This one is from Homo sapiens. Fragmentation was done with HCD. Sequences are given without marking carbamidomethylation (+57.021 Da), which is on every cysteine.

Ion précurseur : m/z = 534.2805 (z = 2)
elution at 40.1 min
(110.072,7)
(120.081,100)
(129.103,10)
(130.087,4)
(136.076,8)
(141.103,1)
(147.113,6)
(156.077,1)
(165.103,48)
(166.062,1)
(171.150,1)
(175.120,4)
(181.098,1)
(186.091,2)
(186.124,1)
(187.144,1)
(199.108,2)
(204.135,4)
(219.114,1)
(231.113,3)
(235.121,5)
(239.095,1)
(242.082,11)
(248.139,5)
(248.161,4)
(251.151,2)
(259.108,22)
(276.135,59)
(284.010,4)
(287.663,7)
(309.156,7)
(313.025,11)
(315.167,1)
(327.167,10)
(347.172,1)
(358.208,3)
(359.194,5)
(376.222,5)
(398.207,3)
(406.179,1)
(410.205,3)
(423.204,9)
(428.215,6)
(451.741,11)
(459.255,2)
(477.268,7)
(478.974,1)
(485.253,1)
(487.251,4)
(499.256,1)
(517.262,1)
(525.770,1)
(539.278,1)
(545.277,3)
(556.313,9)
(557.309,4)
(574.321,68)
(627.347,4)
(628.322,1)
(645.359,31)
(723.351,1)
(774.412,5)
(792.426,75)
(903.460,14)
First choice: FQFAPTQTK [99%]
Mods: none | Error: +1.6 ppm | From protein: Band 4.1-like protein 2 (EPB41L2, O43491) | Residues: 361-369 | Residues whose order the peaks leave open: F1-Q2
Ions assigned:
120.081 → immonium F
129.103 → y1-H2O+
130.087 → y1-NH3+
147.113 → y1+
181.098 → PT-H2O internal
199.108 → PT internal
219.114 → FA internal
248.139 → a2+
248.161 → y2+
259.108 → b2-NH3+
276.135 → b2+
287.663 → y5++
309.156 → PTQ-H2O internal
327.167 → PTQ internal
347.172 → QFA internal
358.208 → y3-H2O+
359.194 → y3-NH3+
376.222 → y3+
398.207 → APTQ internal
406.179 → b3-NH3+
423.204 → b3+
428.215 → PTQT internal
451.741 → y8-H2O++
459.255 → y4-H2O+
477.268 → y4+
525.770 → parent-NH3++
556.313 → y5-H2O+
574.321 → y5+
627.347 → y6-H2O+
645.359 → y6+
774.412 → y7-H2O+
792.426 → y7+
903.460 → y8-NH3+